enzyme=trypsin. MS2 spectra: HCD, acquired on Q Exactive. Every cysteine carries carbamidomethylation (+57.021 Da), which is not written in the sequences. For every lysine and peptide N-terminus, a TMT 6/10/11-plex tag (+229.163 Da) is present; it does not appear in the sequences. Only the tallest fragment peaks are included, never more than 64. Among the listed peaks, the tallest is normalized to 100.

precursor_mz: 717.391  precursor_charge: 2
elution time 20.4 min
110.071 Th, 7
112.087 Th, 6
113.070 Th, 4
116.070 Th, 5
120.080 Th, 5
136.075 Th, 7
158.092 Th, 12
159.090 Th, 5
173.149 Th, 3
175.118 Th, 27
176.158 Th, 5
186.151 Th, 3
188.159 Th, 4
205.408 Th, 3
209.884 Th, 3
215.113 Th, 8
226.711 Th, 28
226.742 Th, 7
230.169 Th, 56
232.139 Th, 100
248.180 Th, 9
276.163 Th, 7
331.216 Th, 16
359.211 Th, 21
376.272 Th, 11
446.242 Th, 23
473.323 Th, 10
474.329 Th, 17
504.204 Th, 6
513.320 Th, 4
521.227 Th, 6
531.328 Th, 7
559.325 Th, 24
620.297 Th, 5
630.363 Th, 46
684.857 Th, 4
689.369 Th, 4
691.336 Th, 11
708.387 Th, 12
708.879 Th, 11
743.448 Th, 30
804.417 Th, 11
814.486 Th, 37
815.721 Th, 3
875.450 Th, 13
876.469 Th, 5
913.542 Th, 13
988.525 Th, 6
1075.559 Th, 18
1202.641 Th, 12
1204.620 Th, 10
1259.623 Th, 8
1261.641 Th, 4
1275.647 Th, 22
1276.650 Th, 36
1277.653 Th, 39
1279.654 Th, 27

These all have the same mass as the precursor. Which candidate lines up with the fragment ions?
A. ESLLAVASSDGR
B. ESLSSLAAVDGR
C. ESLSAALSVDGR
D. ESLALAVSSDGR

D fits best. How many b and y ions match? 14 for A, 10 for B, 10 for C and 17 for D.

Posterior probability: 99%
Explained peaks:
m/z 112.09: Imm-R-17
m/z 158.09: y1-17
m/z 175.12: y1
m/z 215.11: y2-17
m/z 230.17: cleaved tag
m/z 232.14: y2
m/z 331.22: a1
m/z 359.21: b1
m/z 446.24: b2
m/z 504.20: y5-17
m/z 521.23: y5
m/z 531.33: a3
m/z 559.33: b3
m/z 620.30: y6
m/z 630.36: b4
m/z 691.34: y7
m/z 708.39: p-18^2
m/z 708.88: p-17^2
m/z 743.45: b5
m/z 804.42: y8
m/z 814.49: b6
m/z 875.45: y9
m/z 913.54: b7
m/z 988.53: y10
m/z 1075.56: y11
m/z 1202.64: b10